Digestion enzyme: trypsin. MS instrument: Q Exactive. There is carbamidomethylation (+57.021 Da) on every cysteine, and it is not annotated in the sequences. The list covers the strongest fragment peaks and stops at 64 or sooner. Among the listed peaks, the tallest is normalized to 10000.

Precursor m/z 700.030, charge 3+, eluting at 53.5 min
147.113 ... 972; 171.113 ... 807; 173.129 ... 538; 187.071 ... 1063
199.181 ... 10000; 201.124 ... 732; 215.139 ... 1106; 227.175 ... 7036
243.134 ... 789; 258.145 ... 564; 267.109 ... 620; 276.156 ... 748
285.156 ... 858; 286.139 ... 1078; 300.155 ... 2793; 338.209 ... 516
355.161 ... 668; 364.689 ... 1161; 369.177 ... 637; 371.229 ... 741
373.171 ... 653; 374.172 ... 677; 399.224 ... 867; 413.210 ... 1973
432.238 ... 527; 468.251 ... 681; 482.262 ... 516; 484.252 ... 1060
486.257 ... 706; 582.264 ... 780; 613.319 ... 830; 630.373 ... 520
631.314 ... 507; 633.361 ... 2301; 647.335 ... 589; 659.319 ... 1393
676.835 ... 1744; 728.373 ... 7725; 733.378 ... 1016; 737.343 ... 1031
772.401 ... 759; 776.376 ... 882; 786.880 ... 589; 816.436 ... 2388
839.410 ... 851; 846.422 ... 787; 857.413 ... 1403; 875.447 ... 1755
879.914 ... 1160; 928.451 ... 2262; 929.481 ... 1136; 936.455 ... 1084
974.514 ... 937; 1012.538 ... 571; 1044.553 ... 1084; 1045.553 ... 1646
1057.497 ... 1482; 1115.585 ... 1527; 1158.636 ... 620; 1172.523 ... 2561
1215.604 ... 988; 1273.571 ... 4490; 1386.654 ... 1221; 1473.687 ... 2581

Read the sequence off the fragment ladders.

The 3+ precursor ion, m/z 700.030, has neutral mass 2097.068 Da.

Starting from water plus a proton (19.018), the y series reads from the C-terminus:
y1 147.113: +128.095 = K
y2 276.156: +129.043 = E
y3 413.210: +137.054 = H
y4 484.252: +71.042 = A
y5 631.314: +147.062 = F
y6 728.373: +97.059 = P
y7 857.413: +129.040 = E
y8 928.451: +71.038 = A
y9 1057.497: +129.046 = E
y10 1172.523: +115.026 = D
y11 1273.571: +101.048 = T
y12 1386.654: +113.083 = L/I
y13 1473.687: +87.033 = S
Difference between MH+ and the last y ion: 624.39 = an unassigned stretch

That gives [624.39 Da]SLTDEAEPFAHEK; these steps do not settle the rest. Each L may be isoleucine.

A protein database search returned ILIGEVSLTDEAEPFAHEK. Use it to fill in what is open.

ILIGEV weighs 624.385, for the gap of 624.39.
The peptide's calculated mass is 2097.063 Da.

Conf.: 99%
Explained peaks: y1 147.113, internal IG 171.113, internal SL-CO 173.129, internal GE 187.071, a2 199.181, internal SL 201.124, internal LT 215.139, b2 227.175, y2-H2O 258.145, internal HE 267.109, y2 276.156, internal GEV 286.139, internal IGE 300.155, y6 2+ 364.689, internal GEVS 373.171, internal EPF 374.172, internal IGEV 399.224, y3 413.210, y4 484.252, internal PFAHE 582.264, y5 631.314, y6 728.373, y13 2+ 737.343, y14 2+ 786.880, y7-H2O 839.410, y7 857.413, y16 2+ 879.914, y8 928.451, y17 2+ 936.455, y9 1057.497, y10 1172.523, y11 1273.571, y12 1386.654, y13 1473.687
Apparently also in the isolation window: EILAVVEAVSNEK/2 at m/z 700.89, with b2 243.134, y6 647.335, y7 776.376, y8 875.447, y9 974.514, y10 1045.553, y11 1158.636